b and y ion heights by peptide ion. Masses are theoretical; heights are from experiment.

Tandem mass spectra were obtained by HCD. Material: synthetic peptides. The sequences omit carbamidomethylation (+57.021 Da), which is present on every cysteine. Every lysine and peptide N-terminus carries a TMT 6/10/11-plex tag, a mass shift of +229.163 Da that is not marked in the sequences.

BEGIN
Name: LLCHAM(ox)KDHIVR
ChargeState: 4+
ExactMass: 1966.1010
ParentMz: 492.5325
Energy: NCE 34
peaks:
175.119 [68] "y1"
262.669 [9] "y4++"
274.187 [9] "y2"
343.254 [29] "b1"
377.218 [82] "b4++"
381.888 [3] "y7+++"
387.271 [15] "y3"
405.567 [12] "y8+++"
412.736 [35] "b5++"
443.591 [6] "b7+++"
451.254 [12] "y9+++"
456.338 [62] "b2"
481.933 [35] "b8+++"
486.254 [15] "b6++"
498.811 [41] "y6++"
504.597 [3] "y10+++"
524.330 [76] "y4"
527.620 [26] "b9+++"
542.292 [9] "y11+++"
565.314 [15] "b10+++"
572.329 [26] "y7++"
598.337 [21] "b11+++"
607.847 [44] "y8++"
616.369 [100] "b3"
639.357 [12] "y5"
676.377 [9] "y9++"
722.396 [3] "b8++"
753.428 [9] "b4"
756.392 [6] "y10++"
END

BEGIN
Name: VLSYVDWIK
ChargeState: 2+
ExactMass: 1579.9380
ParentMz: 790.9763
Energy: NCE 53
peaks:
329.239 [100] "b1"
376.276 [33] "y1"
442.323 [41] "b2"
489.360 [10] "y2"
529.355 [36] "b3"
675.439 [5] "y3"
692.418 [6] "b4"
790.466 [1] "y4"
791.486 [2] "b5"
906.513 [7] "b6"
END

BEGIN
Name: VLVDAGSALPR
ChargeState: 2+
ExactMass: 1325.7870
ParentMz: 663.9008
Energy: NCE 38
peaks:
175.119 [12] "y1"
272.172 [26] "y2"
329.239 [61] "b1"
385.256 [5] "y3"
442.323 [38] "b2"
456.293 [4] "y4"
541.391 [18] "b3"
543.325 [1] "y5"
600.346 [7] "y6"
656.418 [60] "b4"
671.383 [100] "y7"
727.455 [7] "b5"
784.477 [9] "b6"
786.410 [21] "y8"
871.509 [17] "b7"
885.479 [18] "y9"
942.546 [22] "b8"
998.563 [39] "y10"
1055.630 [12] "b9"
END

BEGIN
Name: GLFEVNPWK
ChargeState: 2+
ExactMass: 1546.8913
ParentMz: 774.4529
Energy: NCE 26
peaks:
287.192 [12] "b1"
376.276 [38] "y1"
400.276 [31] "b2"
547.344 [22] "b3"
562.355 [9] "y2"
659.408 [100] "y3"
676.387 [53] "b4"
773.451 [64] "y4"
775.455 [61] "b5"
872.519 [34] "y5"
889.498 [91] "b6"
986.551 [5] "b7"
1001.562 [20] "y6"
1148.630 [29] "y7"
1172.630 [16] "b8"
1261.714 [7] "y8"
END

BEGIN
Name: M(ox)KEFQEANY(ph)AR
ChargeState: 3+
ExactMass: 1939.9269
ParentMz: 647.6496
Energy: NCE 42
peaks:
175.119 [100] "y1"
246.156 [14] "y2"
367.735 [2] "b2++"
377.206 [4] "b1"
432.257 [6] "b3++"
489.186 [10] "y3"
505.791 [5] "b4++"
569.820 [4] "b5++"
603.229 [16] "y4"
604.243 [6] "y9++"
634.341 [5] "b6++"
669.860 [3] "b7++"
674.266 [45] "y5"
726.881 [4] "b8++"
782.872 [24] "y10++"
803.308 [10] "y6"
1078.435 [11] "y8"
1207.478 [4] "y9"
END

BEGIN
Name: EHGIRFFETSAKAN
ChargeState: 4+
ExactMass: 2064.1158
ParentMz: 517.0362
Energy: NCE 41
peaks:
133.061 [31] "y1"
204.098 [7] "y2"
248.639 [22] "b2++"
274.831 [5] "b5+++"
277.150 [6] "b3++"
323.854 [5] "b6+++"
359.213 [32] "b1"
360.216 [4] "y5++"
372.877 [9] "b7+++"
411.743 [29] "b5++"
415.891 [24] "b8+++"
449.573 [2] "b9+++"
485.277 [20] "b6++"
496.272 [9] "b2"
553.293 [11] "b3"
558.811 [45] "b7++"
561.356 [29] "y3"
621.349 [58] "b12+++"
623.333 [100] "b8++"
632.393 [16] "y4"
645.028 [6] "b13+++"
666.377 [8] "b4"
673.856 [20] "b9++"
700.380 [4] "y10++"
717.372 [17] "b10++"
719.425 [7] "y5"
752.891 [6] "b11++"
853.962 [5] "y13++"
END

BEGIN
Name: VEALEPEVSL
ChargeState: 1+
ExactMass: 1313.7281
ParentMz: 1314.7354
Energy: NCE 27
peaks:
329.239 [4] "b1"
458.281 [8] "b2"
529.318 [11] "b3"
544.298 [7] "y5"
642.402 [22] "b4"
771.445 [100] "b5"
868.498 [2] "b6"
997.540 [9] "b7"
1096.609 [16] "b8"
1183.641 [6] "b9"
END

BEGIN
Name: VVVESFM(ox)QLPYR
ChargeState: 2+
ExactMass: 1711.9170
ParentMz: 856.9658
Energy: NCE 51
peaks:
175.119 [41] "y1"
329.239 [100] "b1"
338.182 [3] "y2"
428.307 [68] "b2"
435.235 [18] "y3"
527.375 [31] "b3"
548.319 [6] "y4"
656.418 [31] "b4"
676.378 [3] "y5"
743.450 [18] "b5"
890.518 [3] "b6"
END

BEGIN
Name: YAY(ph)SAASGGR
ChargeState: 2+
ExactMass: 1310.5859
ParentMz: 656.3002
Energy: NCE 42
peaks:
175.119 [100] "y1"
232.140 [19] "y2"
289.162 [45] "y3"
376.194 [45] "y4"
393.234 [84] "b1"
447.231 [31] "y5"
464.271 [54] "b2"
518.268 [22] "y6"
605.300 [24] "y7"
707.300 [28] "b3"
794.332 [56] "b4"
848.330 [14] "y8"
865.369 [59] "b5"
919.367 [34] "y9"
936.407 [24] "b6"
END